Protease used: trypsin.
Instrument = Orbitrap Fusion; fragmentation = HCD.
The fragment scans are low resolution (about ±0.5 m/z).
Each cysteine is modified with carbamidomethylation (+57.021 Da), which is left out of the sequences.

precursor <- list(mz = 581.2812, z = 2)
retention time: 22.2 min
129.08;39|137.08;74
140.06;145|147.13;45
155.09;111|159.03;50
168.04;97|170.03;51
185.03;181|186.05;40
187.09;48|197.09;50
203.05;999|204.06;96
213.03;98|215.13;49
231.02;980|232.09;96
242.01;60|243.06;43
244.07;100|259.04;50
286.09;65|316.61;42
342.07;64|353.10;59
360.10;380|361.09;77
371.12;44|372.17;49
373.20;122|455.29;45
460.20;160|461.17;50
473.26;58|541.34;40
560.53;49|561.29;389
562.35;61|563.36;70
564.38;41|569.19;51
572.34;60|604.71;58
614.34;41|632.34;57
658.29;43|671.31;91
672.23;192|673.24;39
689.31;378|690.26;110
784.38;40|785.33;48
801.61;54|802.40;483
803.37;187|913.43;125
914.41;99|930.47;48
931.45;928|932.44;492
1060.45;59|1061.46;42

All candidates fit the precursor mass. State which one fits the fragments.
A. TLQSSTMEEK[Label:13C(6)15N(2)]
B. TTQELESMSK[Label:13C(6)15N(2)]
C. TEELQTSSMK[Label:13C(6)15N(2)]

C fits best.

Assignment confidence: 0.99
Fragment ions: 137.08 = y1-H2O | 155.09 = y1 | 203.05 = a2 | 213.03 = b2-H2O | 231.02 = b2 | 286.09 = y2 | 342.07 = b3-H2O | 360.10 = b3 | 361.09 = b3+i | 373.20 = y3 | 455.29 = b4-H2O | 460.20 = y4 | 461.17 = y4+i | 473.26 = b4 | 561.29 = y5 | 562.35 = y5+i | 572.34 = p-H2O^2 | 671.31 = y6-H2O | 672.23 = y6-NH3 | 673.24 = y6-NH3+i | 689.31 = y6 | 690.26 = y6+i | 784.38 = y7-H2O | 785.33 = y7-NH3 | 802.40 = y7 | 803.37 = y7+i | 913.43 = y8-H2O | 931.45 = y8 | 932.44 = y8+i | 1060.45 = y9 | 1061.46 = y9+i